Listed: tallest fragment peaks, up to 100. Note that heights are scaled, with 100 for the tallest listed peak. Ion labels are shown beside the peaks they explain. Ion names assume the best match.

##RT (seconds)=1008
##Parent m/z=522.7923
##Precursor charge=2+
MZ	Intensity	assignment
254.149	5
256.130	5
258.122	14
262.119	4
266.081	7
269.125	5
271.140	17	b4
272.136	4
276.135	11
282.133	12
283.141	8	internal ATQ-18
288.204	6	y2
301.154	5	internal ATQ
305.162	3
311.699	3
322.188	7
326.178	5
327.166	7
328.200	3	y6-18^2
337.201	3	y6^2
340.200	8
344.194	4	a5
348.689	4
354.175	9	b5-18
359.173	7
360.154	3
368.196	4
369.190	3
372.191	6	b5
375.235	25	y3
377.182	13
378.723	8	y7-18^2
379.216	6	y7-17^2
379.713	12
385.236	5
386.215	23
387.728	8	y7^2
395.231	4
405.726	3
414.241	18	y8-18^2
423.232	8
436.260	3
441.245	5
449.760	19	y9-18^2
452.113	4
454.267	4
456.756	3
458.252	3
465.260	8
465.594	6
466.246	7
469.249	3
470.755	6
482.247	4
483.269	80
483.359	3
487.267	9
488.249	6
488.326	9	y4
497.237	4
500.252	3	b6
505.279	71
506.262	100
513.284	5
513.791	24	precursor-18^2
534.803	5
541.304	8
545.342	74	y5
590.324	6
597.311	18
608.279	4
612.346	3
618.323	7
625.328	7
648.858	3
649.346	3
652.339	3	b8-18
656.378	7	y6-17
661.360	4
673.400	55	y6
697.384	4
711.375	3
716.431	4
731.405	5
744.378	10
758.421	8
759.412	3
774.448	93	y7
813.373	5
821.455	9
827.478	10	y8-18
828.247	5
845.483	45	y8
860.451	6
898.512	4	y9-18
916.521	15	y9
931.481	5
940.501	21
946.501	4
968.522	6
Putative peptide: GAAATQGISLR, 0.99
Modifications: none | Molecular formula: C43H77N15O15 | Intensity explained: 42% | Bonds covered: 8 of 10 | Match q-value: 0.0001 | Protein match: GNAT family N-acetyltransferase (MXAN_0316, Q1DFH7) | Position in protein: 206-216 | Species: Myxococcus xanthus | Neutral mass: 1043.570 Da | Order not shown by the fragments: G1-A2, L10-R11
Probable co-eluting peptide: GGGPVEKPVFNPPNR, charge 3, m/z 522.28; its peaks: b4 269.125, b5 368.196, y3 386.215, y4 483.269, b6 497.237, y5 597.311, b7 625.328, y6 744.378, b9 821.455, y8 940.501, b10 968.522

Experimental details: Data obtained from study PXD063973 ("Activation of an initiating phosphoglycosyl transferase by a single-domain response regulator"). Source organism: Myxococcus xanthus DK 1622. Experimental condition: strain: DK1622 background; material: cells. Proteins were proteolysed with trypsin. Acquired on Orbitrap Exploris 480 with HCD.